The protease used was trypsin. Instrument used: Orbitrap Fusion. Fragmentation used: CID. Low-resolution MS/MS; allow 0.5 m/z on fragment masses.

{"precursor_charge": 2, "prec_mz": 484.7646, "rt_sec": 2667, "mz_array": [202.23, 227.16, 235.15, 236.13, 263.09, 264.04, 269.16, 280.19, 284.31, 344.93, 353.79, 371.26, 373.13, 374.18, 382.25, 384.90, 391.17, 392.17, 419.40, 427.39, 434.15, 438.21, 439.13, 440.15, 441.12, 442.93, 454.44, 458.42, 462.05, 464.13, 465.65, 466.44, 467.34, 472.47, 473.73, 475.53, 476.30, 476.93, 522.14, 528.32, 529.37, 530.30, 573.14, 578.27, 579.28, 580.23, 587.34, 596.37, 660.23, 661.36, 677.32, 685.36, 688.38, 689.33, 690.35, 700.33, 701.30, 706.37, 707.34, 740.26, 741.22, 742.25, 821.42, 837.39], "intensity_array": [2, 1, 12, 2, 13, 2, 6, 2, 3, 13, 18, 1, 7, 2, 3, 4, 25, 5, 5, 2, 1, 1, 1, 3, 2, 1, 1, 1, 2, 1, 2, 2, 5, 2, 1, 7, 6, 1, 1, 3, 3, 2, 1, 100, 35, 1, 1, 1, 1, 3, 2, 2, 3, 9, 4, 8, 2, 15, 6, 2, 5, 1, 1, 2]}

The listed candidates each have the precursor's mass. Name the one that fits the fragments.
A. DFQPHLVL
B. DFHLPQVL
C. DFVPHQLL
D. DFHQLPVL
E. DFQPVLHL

Option: E; peptide: DFQPVLHL.

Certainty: 0.99
Peak assignments: 269.16: y2 | 382.25: y3 | 578.27: y5 | 706.37: y6 | 353.79: y6++ | 427.39: y7++ | 263.09: b2 | 391.17: b3 | 700.33: b6 | 688.38: y6-H2O | 689.33: y6-NH3 | 373.13: b3-H2O | 235.15: a2 | 392.17: b3 M+1 | 579.28: y5 M+1 | 690.35: y6-NH3 M+1 | 701.30: b6 M+1 | 707.34: y6 M+1